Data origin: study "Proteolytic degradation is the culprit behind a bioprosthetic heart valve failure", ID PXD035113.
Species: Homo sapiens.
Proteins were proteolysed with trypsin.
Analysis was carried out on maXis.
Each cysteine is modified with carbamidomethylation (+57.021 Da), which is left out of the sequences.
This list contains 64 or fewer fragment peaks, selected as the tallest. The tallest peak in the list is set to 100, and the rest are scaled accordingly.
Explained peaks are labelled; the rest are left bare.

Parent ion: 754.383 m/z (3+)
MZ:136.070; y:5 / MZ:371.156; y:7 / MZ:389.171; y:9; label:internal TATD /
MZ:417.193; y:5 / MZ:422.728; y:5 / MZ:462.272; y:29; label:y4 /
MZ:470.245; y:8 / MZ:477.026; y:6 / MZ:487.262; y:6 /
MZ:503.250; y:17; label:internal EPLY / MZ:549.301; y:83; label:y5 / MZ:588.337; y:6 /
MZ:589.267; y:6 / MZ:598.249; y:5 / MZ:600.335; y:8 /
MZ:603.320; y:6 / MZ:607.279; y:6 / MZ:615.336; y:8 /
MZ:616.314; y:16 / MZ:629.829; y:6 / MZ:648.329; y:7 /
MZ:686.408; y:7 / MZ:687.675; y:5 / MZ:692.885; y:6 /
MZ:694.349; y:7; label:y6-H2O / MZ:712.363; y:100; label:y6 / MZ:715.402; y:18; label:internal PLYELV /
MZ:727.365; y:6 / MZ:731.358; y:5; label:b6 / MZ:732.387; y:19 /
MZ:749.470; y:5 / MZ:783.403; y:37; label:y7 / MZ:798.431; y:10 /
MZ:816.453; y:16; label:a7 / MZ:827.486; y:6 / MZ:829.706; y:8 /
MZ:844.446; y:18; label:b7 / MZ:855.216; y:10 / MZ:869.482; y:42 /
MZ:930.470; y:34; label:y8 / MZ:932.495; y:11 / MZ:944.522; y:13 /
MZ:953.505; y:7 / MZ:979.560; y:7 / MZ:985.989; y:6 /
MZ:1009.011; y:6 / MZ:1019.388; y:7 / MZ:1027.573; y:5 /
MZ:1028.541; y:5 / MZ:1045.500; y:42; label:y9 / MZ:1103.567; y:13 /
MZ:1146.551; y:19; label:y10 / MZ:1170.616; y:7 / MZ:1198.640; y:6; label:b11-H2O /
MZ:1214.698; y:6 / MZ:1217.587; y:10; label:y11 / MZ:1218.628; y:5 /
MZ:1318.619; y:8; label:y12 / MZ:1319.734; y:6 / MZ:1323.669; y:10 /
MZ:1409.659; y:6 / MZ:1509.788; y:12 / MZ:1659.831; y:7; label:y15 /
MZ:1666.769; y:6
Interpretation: VEPLYELVTATDFAYSSTVR - 99%
PTMs: none
Elemental formula: C103H157N23O34
Calculated mass: 2260.1263 Da
Explained intensity: 55%
Bond coverage: 12 of 19
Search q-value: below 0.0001
Protein: Complement component C8 beta chain (C8B, P07358)
Residues: 467-486
Protein's organism: Homo sapiens
Neutral mass: 2260.127 Da
Stretches of unproven order: V1-Y5, S17-R20